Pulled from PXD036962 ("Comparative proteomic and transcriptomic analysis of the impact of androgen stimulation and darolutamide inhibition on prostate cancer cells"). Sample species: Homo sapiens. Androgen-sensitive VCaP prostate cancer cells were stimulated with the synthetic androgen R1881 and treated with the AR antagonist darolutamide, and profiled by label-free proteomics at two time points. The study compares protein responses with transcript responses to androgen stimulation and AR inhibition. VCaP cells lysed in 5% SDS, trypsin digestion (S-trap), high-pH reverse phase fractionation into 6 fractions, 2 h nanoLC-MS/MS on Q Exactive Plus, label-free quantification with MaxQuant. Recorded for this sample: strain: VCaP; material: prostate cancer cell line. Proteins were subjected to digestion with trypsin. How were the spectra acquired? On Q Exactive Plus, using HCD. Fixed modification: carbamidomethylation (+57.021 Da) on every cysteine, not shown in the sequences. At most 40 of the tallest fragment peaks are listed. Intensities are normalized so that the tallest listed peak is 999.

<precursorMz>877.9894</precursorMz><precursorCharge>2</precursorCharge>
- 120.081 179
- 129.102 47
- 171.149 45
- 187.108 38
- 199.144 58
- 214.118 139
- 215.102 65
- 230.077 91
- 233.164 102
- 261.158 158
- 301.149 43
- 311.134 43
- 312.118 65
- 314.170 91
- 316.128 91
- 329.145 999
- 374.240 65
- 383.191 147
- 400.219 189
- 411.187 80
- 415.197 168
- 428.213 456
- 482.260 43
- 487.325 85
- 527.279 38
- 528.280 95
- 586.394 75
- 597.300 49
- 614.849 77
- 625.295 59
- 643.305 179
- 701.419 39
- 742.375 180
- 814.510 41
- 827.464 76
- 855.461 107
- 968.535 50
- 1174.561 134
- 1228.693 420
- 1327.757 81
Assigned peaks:
261.158	y(2) +NK
374.240	y(3) +L
487.325	y(4) +I
586.394	y(5) +V
701.419	y(6) +D
814.510	y(7) +L
1228.693	y(10) +PW[Dioxidation]V
614.849	y(10)^2
1327.757	y(11) +V
214.118	b(2) +VN
329.145	b(3) +D
428.213	b(4) +V
527.279	b(5) +V
129.102	y(1)-H2O
311.134	b(3)-H2O
312.118	b(3)-NH3
411.187	b(4)-NH3
301.149	a(3)
400.219	a(4)
171.149	internal VV-CO
187.108	internal DV-CO
199.144	internal VV
215.102	internal DV
230.077	internal ND
314.170	internal DVV
316.128	internal PW[Dioxidation]
415.197	internal VPW[Dioxidation]
528.280	internal PW[Dioxidation]VL
643.305	internal PW[Dioxidation]VLD
742.375	internal PW[Dioxidation]VLDV
Ranking:
#1 VNDVVPW[Dioxidation]VLDVILNK (confidence 85%)
PTMs: dioxidation on W7; Theoretical neutral mass: 1753.9614 Da; Share of listed intensity explained: 82%; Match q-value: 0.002; Organism: Homo sapiens; Observed mass: 1753.964 Da; Order not fixed by the main ion series: V1-N2, P6-V8, N14-K15